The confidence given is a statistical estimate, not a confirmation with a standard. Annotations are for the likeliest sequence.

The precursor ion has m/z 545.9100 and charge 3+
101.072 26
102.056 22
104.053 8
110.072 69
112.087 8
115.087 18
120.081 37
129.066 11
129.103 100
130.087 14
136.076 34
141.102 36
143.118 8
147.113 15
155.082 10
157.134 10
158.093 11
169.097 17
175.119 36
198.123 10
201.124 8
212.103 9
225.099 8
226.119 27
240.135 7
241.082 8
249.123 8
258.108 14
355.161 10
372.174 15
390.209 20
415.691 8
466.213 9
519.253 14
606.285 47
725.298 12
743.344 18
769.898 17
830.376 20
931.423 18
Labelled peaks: 175.119 y1 +R; 390.209 y4 +AGS; 519.253 y5 +E; 606.285 y6 +S; 743.344 y7 +H; 372.174 y7^2; 830.376 y8 +S; 415.691 y8^2; 931.423 y9 +T; 466.213 y9^2; 169.097 b2 +AP; 158.093 y1-17; 141.102 a2; 129.066 internal AG; 198.123 internal PQ-28; 225.099 internal SH; 226.119 internal PQ; 258.108 internal QE; 355.161 internal PQE; 101.072 imm Q; 102.056 imm E; 104.053 imm M; 110.072 imm H; 112.087 imm R-17; 120.081 imm F
Best match: APQEFMTSHSEAGSR with an M+1 precursor
Certainty: leaning
Lower-ranked matches: APQ[Deamidated]EFMTSHSEAGSR - doubtful
Protein match: ADP-dependent glucokinase (ADPGK, Q9BRR6); Protein positions: 429-443

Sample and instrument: organism=Homo sapiens. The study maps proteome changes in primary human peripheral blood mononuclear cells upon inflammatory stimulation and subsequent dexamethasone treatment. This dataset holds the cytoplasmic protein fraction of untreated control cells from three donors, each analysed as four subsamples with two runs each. Conditions of this sample: material: peripheral blood mononuclear cells; treatment: untreated control; extract: cytoplasmic proteins; method: LC-MS/MS, Q Exactive. The peptides result from digestion with trypsin. The peptide ions were fragmented by HCD.